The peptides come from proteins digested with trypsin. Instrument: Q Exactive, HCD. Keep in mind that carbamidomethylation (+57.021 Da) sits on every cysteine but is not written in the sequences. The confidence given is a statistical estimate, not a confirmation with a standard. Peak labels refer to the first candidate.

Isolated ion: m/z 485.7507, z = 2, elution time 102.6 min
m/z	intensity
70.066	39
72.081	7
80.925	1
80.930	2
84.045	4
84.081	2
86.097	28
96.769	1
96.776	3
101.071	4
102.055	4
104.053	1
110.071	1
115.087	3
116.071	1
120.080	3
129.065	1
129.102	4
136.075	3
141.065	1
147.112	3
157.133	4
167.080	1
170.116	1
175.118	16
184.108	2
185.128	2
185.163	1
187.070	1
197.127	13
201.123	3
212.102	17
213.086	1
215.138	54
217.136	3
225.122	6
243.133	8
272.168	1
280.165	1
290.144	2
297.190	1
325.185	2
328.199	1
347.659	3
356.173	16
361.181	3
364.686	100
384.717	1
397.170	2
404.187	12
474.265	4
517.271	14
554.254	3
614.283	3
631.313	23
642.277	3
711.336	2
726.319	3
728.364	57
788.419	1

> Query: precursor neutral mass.
969.487 Da; that is (m/z − 1.00728) times 2.

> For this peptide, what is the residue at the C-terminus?
Arginine, R.

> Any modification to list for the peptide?
No, nothing to report.

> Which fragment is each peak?
175.118 = y1 +R, 290.144 = y2 +D, 404.187 = y3 +N, 517.271 = y4 +I, 631.313 = y5 +N, 728.364 = y6 +P, 364.686 = y6^2+, 243.133 = b2 +EL, 614.283 = y5-NH3, 711.336 = y6-NH3, 356.173 = y6-NH3^2+, 225.122 = b2-H2O, 102.055 = a1, 215.138 = a2, 184.108 = int PN-CO, 212.102 = int PN, 325.185 = int LPN, 554.254 = int PNIND, 70.066 = imm P, 84.045 = imm E-H2O, 86.097 = imm L/I

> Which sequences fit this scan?
ELPNINDR 99%

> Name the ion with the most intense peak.
m/z 364.686 is y6^2+: the last 6 residues (PNINDR), charge 2+.

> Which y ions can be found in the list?
y1, y2, y3, y4, y5 and y6.

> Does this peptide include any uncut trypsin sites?
Zero missed sites.